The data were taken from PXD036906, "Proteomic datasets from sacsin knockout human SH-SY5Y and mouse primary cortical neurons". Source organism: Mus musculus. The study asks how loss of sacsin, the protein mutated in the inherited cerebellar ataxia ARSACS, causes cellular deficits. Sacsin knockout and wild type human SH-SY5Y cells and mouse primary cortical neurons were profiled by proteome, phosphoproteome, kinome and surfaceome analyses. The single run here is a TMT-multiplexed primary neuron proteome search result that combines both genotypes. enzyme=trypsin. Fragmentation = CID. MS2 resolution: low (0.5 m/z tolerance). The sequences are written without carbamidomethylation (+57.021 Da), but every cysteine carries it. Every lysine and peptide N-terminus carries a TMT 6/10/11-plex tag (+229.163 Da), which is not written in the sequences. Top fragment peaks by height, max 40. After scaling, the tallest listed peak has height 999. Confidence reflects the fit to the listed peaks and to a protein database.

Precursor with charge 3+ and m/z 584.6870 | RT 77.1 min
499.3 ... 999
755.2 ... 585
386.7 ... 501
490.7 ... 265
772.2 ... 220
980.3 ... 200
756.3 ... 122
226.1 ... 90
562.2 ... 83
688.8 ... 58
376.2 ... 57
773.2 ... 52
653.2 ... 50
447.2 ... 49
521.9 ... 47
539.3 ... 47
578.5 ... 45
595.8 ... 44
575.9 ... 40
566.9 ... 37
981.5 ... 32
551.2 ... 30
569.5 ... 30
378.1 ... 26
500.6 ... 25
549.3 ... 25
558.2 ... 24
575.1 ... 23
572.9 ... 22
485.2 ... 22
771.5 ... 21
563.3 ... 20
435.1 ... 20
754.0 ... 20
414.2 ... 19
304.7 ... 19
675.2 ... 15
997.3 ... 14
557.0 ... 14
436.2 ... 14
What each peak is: 376.2 -> y1 | 386.7 -> y5 2+ | 447.2 -> y2 | 490.7 -> b7 2+ | 499.3 -> y7 2+ | 539.3 -> b8 2+ | 562.2 -> y3 | 563.3 -> y3 13C | 572.9 -> y8 2+ | 595.8 -> b9 2+ | 653.2 -> b10 2+ | 675.2 -> y4 | 688.8 -> b11 2+ | 755.2 -> b5 | 756.3 -> b5 13C | 772.2 -> y5 | 773.2 -> y5 13C | 980.3 -> b7 | 981.5 -> b7 13C
Likeliest peptide: IAPPFPQPLDAK
Probability: 0.99
Alternatives: none close
Mods: only the fixed ones
Theoretical neutral mass: 1751.0387 Da
Matched intensity: 85%
Bonds covered: 7 of 11
Organism: Mus musculus